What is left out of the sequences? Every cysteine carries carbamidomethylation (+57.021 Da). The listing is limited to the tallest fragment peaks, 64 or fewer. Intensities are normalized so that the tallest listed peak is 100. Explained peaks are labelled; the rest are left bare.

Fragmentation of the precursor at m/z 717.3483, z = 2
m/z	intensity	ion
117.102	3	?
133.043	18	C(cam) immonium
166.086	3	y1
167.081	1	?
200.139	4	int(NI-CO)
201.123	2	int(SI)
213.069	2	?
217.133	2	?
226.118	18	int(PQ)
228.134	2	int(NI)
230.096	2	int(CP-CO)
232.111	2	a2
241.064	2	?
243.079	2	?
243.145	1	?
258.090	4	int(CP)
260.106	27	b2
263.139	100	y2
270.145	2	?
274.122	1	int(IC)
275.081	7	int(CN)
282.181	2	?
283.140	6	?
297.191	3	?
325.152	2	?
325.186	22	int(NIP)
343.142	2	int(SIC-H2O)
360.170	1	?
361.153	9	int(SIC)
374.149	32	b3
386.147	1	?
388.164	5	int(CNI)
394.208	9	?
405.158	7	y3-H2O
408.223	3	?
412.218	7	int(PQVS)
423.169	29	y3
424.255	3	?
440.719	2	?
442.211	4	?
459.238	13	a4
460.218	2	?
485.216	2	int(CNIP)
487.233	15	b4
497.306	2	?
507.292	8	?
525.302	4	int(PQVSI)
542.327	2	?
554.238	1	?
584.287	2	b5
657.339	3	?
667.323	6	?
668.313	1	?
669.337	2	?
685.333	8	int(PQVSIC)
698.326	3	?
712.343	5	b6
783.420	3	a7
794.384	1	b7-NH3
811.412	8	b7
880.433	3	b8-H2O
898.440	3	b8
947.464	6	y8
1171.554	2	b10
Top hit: VCNIPQVSICPF
ID confidence: confident
Close rivals: -
Modified residues: only the fixed ones; Precursor mass error: -1.6 ppm; Share of listed intensity explained: 82%; Bond coverage: 10 of 11; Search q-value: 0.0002; Precursor neutral mass: 1432.682 Da

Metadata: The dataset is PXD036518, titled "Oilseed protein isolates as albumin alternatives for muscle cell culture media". Conditions of this sample: organism: Brassica napus; material: rapeseed protein isolate; extract: alkaline extraction, acid precipitation, soluble at pH 7.2, ultrafiltration 3 kDa. Protease: trypsin. Fragmentation: HCD; instrument: Orbitrap Exploris 480.